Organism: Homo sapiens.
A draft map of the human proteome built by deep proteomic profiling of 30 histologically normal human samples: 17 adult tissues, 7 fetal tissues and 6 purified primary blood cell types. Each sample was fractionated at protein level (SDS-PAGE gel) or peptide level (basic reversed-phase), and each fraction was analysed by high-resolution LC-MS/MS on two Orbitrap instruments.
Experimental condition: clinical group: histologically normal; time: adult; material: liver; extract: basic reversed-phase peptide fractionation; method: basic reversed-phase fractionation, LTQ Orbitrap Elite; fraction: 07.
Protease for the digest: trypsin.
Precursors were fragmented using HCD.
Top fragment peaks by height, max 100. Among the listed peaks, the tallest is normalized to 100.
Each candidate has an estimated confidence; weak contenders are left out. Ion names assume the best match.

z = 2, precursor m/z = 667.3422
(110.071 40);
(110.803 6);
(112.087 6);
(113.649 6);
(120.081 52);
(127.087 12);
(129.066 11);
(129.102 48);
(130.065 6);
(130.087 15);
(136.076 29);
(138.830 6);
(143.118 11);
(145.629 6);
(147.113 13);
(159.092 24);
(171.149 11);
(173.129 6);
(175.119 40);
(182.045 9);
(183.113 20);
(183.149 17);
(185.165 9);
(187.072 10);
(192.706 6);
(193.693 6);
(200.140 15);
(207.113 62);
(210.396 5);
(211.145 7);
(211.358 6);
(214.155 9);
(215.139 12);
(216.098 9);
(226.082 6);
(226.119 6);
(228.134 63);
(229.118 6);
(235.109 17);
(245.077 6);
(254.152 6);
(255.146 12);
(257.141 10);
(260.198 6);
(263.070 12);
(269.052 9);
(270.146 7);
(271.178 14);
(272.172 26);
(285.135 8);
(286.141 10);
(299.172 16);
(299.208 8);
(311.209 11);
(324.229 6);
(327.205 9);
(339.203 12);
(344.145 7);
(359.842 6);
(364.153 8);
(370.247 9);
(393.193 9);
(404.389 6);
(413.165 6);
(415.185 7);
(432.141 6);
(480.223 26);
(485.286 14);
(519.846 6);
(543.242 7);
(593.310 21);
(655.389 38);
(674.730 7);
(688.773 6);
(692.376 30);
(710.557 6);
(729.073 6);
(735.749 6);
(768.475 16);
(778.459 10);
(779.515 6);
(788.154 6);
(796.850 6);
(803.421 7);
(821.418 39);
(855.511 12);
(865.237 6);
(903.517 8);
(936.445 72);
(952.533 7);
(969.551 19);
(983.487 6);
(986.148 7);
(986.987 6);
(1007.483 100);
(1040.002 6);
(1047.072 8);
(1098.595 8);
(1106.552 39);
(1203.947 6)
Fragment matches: 112.087 Imm-R-NH3, 129.066 b2, 175.119 y1, 200.140 a3, 228.134 b3, 286.141 internal VAD, 299.208 a4, 327.205 b4, 344.145 internal DEV, 393.193 y3, 415.185 internal VADE, 480.223 y4, 593.310 y5, 692.376 y6, 821.418 y7, 936.445 y8, 1007.483 y9, 1106.552 y10
Likeliest peptide: AGVVADEVISSMR
Assignment confidence: 0.99
Could also be: -
Mods: none
Molecular formula: C55H96N16O20S
Calculated monoisotopic mass: 1332.6708 Da
Error: -0.7 ppm
Cleavages seen: 10 of 12
Protein: Bile salt export pump (ABCB11, O95342)
Residues: 277-289
Protein's organism: Homo sapiens